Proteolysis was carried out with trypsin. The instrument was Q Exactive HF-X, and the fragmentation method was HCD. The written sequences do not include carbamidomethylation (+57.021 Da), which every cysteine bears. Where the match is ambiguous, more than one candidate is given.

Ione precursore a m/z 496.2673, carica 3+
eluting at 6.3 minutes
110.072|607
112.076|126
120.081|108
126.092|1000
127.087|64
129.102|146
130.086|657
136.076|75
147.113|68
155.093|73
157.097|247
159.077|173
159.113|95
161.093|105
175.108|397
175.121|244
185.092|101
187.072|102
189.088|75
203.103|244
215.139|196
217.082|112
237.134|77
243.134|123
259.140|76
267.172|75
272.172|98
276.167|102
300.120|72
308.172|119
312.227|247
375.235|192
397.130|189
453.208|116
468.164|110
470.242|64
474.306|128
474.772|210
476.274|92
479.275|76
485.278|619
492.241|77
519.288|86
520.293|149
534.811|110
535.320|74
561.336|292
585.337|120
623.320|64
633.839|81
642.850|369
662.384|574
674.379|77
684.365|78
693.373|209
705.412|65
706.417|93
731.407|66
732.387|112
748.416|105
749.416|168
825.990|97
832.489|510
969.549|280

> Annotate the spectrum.
175.12  y1 +R
276.17  y2 +T
375.24  y3 +V
474.31  y4 +V
561.34  y5 +S
662.38  y6 +T
832.49  y7 +K[+42.0106]
969.55  y8 +H
485.28  y8 2+
534.81  y9 2+ +V
585.34  y10 2+ +T
642.85  y11 2+ +D
693.37  y12 2+ +T
203.10  b2 +TT
259.14  y2-NH3
476.27  y8-H2O 2+
633.84  y11-H2O 2+
684.37  y12-H2O 2+
185.09  b2-H2O
300.12  b3-H2O
175.11  a2
161.09  internal TS-CO
189.09  internal TS
217.08  internal TD
237.13  internal VH
308.17  internal HK[+42.0106]
453.21  internal DTVH
110.07  imm H
126.09  imm K(ac)-NH3

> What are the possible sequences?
{"TTDTVHK[+42.0106]TSVVTR": "99%"}

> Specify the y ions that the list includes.
y1, y2, y3, y4, y5, y6, y7, y8, y9, y10, y11 and y12.